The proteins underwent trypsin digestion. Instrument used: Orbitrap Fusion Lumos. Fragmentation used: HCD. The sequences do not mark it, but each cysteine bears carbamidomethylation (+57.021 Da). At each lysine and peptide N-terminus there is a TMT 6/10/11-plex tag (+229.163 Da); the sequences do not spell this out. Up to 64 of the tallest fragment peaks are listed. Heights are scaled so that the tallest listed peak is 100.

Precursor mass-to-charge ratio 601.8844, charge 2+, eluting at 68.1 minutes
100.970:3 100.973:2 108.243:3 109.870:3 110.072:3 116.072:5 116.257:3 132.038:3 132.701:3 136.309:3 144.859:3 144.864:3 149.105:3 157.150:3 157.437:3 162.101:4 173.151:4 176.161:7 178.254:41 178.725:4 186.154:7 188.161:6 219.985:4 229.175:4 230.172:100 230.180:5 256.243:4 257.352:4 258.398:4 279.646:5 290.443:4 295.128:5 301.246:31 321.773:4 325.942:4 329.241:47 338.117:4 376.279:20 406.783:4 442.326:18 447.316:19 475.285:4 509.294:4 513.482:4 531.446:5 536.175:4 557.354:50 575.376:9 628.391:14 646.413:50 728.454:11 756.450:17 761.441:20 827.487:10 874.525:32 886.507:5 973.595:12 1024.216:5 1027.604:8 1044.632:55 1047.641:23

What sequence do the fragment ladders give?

The precursor at m/z 601.8844, charge 2+, has a neutral mass of 1201.754 Da.

y ions in order from the C-terminus, measured from water plus a proton (19.018):
y1 376.279: +357.261 = K(+229.16)
y2 447.316: +71.037 = A
y3 575.376: +128.060 = Q
y4 646.413: +71.037 = A
y5 761.441: +115.028 = D
y6 874.525: +113.084 = L/I
Gap from the last y ion to MH+: 328.24 = V with the terminal +229.16

b ions, from the N-terminus, starting at a proton (1.007):
b1 329.241: +328.234 = V with the terminal +229.16
b2 442.326: +113.085 = L/I
b3 557.354: +115.028 = D
b4 628.391: +71.037 = A
b5 756.450: +128.059 = Q
b6 827.487: +71.037 = A
Subtract the last b ion from the whole peptide (MH+, less water): 357.26 = K(+229.16)

The spectrum matches VIDAQAK, whose calculated mass is 1201.744 Da. These steps cannot tell L from I.

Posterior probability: 0.99
Peak assignments: 376.28 -> y_1 +K, 447.32 -> y_2 +A, 575.38 -> y_3 +Q, 646.41 -> y_4 +A, 761.44 -> y_5 +D, 874.53 -> y_6 +I, 329.24 -> b_1 +V, 442.33 -> b_2 +I, 557.35 -> b_3 +D, 628.39 -> b_4 +A, 756.45 -> b_5 +Q, 827.49 -> b_6 +A, 301.25 -> a_1, 728.45 -> a_5, 230.17 -> whole tag